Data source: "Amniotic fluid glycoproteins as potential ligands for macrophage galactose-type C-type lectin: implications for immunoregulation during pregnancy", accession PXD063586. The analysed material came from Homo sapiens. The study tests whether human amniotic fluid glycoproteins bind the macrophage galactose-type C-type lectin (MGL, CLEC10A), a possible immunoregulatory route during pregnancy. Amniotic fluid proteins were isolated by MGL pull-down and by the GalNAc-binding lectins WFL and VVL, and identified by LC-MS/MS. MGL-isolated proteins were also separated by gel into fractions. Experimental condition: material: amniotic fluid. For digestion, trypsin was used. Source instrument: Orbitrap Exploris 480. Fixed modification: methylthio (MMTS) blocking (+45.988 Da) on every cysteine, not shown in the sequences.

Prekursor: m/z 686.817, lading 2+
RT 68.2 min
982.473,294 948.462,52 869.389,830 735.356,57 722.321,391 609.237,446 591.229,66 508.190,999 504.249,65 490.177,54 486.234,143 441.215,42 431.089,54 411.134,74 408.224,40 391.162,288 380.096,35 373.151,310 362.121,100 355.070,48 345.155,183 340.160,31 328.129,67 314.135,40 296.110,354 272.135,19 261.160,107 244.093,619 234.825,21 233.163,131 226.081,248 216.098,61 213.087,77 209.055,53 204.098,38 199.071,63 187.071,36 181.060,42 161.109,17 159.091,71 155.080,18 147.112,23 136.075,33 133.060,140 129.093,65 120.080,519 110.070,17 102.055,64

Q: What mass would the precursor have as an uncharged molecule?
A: The value is 1371.619 Da, the product of (m/z − 1.00728) and 2.

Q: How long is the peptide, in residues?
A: Its length is 11 residues.

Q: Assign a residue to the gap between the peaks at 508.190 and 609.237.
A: Difference 101.047, in line with threonine (T) (residue mass 101.048).

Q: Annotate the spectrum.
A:
- 102.06: a_1
- 120.08: Imm-F
- 147.11: y_1
- 213.09: internal PD
- 216.10: a_2
- 226.08: b_2-H2O
- 233.16: internal FL-CO
- 244.09: b_2
- 261.16: internal FL
- 296.11: y_2
- 314.14: internal TPD
- 373.15: b_3-H2O
- 391.16: b_3
- 411.13: y_3
- 486.23: b_4-H2O
- 490.18: y_4-H2O
- 504.25: b_4
- 508.19: y_4
- 591.23: y_5-H2O
- 609.24: y_5
- 722.32: y_6
- 869.39: y_7
- 982.47: y_8

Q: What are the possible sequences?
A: ENFLFLTPDCK (99%)

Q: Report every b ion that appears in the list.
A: b2, b3 and b4.

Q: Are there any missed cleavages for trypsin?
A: No.

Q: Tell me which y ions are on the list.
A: y1, y2, y3, y4, y5, y6, y7 and y8.